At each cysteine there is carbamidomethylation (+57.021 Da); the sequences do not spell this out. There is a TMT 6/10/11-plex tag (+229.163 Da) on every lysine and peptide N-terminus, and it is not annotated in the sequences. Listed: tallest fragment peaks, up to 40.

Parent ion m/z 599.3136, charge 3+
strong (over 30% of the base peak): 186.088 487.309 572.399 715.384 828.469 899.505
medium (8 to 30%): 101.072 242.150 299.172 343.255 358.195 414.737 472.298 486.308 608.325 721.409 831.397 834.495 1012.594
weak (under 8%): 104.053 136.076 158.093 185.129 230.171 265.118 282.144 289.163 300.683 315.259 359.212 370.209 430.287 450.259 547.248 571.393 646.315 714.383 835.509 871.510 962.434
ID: GASYLLMGQVEENR
Reliability: 0.90
PTMs: only the fixed ones
Explained intensity: 16%
Bond coverage: 7 of 13
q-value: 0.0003
Protein match: Procollagen C-endopeptidase enhancer 1 (Pcolce, O08628)
Position in protein: 418-431
Protein's organism: Rattus norvegicus
Measured neutral mass: 1794.919 Da
Fragment assignments:
721.409,b5
608.325,b4
831.397,y7
834.495,b6
101.072,Q immonium
230.171,intact tag
547.248,y4
104.053,M immonium
158.093,y1-NH3
136.076,Y immonium
646.315,y5
962.434,y8
289.163,y2

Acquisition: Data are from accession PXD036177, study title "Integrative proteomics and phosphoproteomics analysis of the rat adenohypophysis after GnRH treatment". Sample: Rattus norvegicus. The sample: material: adenohypophysis; multiplexed conditions: negative control and GnRH (gonadorelin) treated. Proteins were digested with trypsin. Note that the data were acquired on Q Exactive HF with HCD fragmentation.